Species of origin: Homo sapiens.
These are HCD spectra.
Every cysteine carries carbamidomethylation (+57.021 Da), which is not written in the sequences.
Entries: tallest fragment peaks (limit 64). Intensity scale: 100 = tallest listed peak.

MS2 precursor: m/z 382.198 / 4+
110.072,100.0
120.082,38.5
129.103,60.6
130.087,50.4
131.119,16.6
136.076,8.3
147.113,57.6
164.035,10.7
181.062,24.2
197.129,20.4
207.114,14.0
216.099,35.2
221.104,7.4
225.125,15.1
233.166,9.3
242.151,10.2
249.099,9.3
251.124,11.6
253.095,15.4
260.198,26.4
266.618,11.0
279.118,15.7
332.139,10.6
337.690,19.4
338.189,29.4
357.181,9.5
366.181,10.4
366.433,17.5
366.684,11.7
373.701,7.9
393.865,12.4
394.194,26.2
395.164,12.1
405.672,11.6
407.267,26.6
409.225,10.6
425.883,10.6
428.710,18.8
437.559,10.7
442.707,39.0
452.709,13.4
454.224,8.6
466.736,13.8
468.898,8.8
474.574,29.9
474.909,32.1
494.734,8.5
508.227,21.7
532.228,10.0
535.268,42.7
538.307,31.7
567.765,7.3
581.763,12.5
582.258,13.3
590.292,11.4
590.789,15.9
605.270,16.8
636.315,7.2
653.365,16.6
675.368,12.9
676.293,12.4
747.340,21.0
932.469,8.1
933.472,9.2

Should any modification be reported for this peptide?
No, nothing to report.

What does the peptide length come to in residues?
Residue count: 13.

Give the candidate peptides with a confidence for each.
SQLQHDAAHMFIK [secure, 99%]

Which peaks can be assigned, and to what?
mz,ion
110.072,imm(H)
120.082,imm(F)
129.103,y1-H2O
130.087,y1-NH3
147.113,y1
216.099,b2
242.151,int QL
251.124,int MF-CO
253.095,int HD
260.198,y2
279.118,int MF
338.189,y5 2+
357.181,y9 3+
407.267,y3
409.225,y7 2+
437.559,y11 3+
466.736,y8 2+
494.734,b9 2+
535.268,y9 2+
538.307,y4
590.292,y10-H2O 2+
590.789,y10-NH3 2+
675.368,y5
932.469,y8
933.472,y8 isotope